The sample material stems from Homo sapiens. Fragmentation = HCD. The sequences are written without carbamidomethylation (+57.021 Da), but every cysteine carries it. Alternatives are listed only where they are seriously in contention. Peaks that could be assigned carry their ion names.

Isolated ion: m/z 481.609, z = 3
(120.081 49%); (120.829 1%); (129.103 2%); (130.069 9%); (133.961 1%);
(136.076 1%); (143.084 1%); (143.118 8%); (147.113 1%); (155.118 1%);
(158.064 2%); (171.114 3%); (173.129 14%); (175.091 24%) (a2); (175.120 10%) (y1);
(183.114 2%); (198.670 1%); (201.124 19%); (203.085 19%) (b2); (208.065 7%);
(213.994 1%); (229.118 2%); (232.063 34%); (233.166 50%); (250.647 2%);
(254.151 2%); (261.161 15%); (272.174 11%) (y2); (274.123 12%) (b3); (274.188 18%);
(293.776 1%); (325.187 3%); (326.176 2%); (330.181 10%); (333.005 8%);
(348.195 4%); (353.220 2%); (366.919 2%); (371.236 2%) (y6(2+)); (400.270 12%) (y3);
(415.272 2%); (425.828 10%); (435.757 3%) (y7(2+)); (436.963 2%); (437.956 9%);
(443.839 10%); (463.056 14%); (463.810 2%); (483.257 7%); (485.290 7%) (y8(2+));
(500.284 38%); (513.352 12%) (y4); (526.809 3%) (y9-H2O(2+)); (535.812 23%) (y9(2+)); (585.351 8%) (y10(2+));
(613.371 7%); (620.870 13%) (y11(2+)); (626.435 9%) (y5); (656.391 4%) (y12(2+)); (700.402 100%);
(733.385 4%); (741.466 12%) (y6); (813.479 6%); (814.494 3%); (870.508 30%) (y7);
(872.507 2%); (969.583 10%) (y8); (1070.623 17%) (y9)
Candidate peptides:
#1 MAAVTVEDLIKPR: 0.99
Modifications: none